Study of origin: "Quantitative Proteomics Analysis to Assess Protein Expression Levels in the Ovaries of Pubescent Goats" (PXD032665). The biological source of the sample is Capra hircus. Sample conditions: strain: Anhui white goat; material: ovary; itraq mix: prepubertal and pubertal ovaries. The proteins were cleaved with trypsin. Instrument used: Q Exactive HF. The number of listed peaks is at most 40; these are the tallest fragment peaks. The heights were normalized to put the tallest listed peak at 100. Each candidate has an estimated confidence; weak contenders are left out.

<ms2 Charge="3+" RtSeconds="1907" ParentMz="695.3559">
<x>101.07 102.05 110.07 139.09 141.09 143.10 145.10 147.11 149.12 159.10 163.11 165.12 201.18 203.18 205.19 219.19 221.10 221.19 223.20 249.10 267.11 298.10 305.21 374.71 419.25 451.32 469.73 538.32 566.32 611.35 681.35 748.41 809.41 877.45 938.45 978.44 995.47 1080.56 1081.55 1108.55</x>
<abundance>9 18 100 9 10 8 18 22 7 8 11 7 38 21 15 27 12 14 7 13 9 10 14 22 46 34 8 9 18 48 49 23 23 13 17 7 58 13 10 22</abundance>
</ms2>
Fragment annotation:
451.32 → y1 +K[iTRAQ8plex]
611.35 → y2 +C[Carbamidomethyl]
748.41 → y3 +H
374.71 → y3^2+
877.45 → y4 +E
419.25 → b1 +[iTRAQ8plex]-N
566.32 → b2 +F
681.35 → b3 +D
809.41 → b4 +Q
938.45 → b5 +E
995.47 → b6 +G
1108.55 → b7 +L
978.44 → b6-17
538.32 → a2
1080.56 → a7
249.10 → int. EH-18
267.11 → int. EH
298.10 → int. HC[Carbamidomethyl]
101.07 → imm. Q
102.05 → imm. E
110.07 → imm. H
305.21 → cleaved tag
Peptide matches:
#1 [iTRAQ8plex]-NFDQEGLVEHC[Carbamidomethyl]K[iTRAQ8plex], firm, 99%
Modified residues: an iTRAQ 8-plex tag on the N-terminus, carbamidomethylation on C11 and an iTRAQ 8-plex tag on K12; Formula: C76[13C]14H142N24[15N]2O28S; Mass error: -7.6 ppm; Matched intensity: 69%; Cleavages seen: 11 of 11; Precursor neutral mass: 2083.046 Da; Residues whose order the peaks leave open: none